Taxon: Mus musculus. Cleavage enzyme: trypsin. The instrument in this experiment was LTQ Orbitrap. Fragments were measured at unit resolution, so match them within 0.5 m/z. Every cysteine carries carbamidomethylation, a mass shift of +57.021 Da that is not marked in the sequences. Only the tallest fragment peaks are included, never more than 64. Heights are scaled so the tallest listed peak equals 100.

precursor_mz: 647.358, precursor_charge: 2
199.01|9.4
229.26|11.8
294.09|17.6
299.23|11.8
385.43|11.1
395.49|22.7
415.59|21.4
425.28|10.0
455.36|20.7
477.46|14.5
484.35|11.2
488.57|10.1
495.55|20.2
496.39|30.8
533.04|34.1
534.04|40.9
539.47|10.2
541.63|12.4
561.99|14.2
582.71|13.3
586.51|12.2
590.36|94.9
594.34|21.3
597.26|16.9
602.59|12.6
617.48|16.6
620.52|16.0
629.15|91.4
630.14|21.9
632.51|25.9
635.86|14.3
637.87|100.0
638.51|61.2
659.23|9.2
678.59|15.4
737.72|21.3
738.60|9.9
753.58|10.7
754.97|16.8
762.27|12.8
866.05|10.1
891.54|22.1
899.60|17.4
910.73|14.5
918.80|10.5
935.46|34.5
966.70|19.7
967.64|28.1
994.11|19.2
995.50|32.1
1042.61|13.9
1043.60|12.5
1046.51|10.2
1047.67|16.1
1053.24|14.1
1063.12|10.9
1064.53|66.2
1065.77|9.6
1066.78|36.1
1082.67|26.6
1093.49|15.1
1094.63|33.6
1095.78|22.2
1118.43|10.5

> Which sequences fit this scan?
AQVEQELTTLR(+6.02), probability 99%

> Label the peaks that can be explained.
y2+ 294.09, b3+ 299.23, y3+ 395.49, y4+ 496.39, precursor-H2O++ 637.87, b8+ 899.60, y8+ 995.50, y9+ 1094.63, y9+ 13C 1095.78

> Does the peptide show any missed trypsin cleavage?
Count: 0.

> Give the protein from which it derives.
Plectin (Plec, Q9QXS1), residues 2327 to 2337.

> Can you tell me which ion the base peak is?
Assignment for m/z 637.87: precursor-H2O++, i.e. the whole peptide after loss of water.